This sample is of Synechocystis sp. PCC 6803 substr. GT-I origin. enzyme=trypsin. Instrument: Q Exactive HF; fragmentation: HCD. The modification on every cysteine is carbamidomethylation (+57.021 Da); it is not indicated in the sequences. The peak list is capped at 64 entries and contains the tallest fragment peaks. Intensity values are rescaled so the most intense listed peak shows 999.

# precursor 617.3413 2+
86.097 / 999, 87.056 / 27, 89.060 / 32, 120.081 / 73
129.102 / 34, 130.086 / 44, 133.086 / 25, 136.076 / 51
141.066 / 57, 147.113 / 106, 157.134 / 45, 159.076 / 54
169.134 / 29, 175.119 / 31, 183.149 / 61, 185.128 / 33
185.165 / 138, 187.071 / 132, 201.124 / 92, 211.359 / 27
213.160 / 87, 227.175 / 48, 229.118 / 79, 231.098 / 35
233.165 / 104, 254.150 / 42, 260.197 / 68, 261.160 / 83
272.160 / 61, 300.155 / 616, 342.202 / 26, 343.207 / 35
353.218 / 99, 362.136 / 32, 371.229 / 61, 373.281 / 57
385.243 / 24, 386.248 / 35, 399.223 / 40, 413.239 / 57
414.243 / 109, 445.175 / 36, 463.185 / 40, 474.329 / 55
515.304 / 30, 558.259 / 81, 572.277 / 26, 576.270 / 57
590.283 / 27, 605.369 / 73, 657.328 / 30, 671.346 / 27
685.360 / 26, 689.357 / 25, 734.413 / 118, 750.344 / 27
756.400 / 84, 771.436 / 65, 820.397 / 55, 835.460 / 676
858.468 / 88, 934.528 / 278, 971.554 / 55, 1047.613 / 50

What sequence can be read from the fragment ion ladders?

Precursor m/z 617.3413, charge 2+, neutral mass 1232.668 Da.

y series from the C-terminal end, starting value H2O + H+ (19.018):
y1 147.113: +128.095 = K
y2 260.197: +113.084 = L/I
y3 373.281: +113.084 = L/I
y4 474.329: +101.048 = T
y5 605.369: +131.040 = M
y6 734.413: +129.044 = E
y7 835.460: +101.047 = T
y8 934.528: +99.068 = V
y9 1047.613: +113.085 = L/I
Taking the last y ion from MH+ leaves 186.06 = a mass that would fit W, or A + D, or E + G

Starting from a proton (1.007), the b series reads from the N-terminus:
b ion 187.071: +186.064 = a mass that would fit W, or A + D, or E + G
b ion 300.155: +113.084 = L/I
b ion 399.223: +99.068 = V

Combined: <gap 186.064>LVTEMTLLK. These steps give only the mass of each gap. I and L are not distinguished.

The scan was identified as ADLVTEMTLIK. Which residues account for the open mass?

The gap of 186.064 is AD, calculated 186.064.
Peptide mass: 1232.669 Da (calculated).

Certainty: 0.99
Peak annotations:
147.113 y1
260.197 y2
373.281 y3
474.329 y4
605.369 y5
734.413 y6
835.460 y7
934.528 y8
1047.613 y9
187.071 b2
300.155 b3
399.223 b4
129.102 y1-H2O
130.086 y1-NH3
515.304 y9-H2O^2
159.076 a2
272.160 a3
371.229 a4
185.165 int. LV-CO
201.124 int. VT
213.160 int. LV
227.175 int. LI
229.118 int. DL
231.098 int. TE
362.136 int. TEM
463.185 int. TEMT
86.097 imm L/I